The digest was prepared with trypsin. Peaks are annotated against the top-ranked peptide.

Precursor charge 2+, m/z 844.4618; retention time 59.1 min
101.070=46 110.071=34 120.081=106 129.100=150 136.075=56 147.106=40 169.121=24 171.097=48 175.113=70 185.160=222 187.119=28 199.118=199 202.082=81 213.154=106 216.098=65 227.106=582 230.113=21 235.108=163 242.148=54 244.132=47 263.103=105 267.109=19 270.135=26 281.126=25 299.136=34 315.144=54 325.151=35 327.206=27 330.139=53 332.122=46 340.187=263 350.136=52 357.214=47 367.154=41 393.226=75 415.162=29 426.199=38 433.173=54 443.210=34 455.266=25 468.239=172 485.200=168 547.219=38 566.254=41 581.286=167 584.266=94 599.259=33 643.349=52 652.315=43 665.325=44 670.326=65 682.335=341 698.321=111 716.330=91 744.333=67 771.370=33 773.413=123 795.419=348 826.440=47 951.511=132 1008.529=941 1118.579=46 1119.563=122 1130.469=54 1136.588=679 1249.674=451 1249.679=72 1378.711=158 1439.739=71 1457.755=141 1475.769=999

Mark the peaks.
393.226 → y3
581.286 → y5
682.335 → y6
795.419 → y7
951.511 → y8
1008.529 → y9
1136.588 → y10
1249.674 → y11
1378.711 → y12
1475.769 → y13
1118.579 → y10-H2O
1119.563 → y10-NH3
1457.755 → y13-H2O
242.148 → internal-LQ
327.206 → internal-GK(+27.99)L
340.187 → internal-LPE
101.070 → imm Q
120.081 → imm F

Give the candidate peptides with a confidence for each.
VLPELQGK(+27.99)LTGMAFR - high, 90%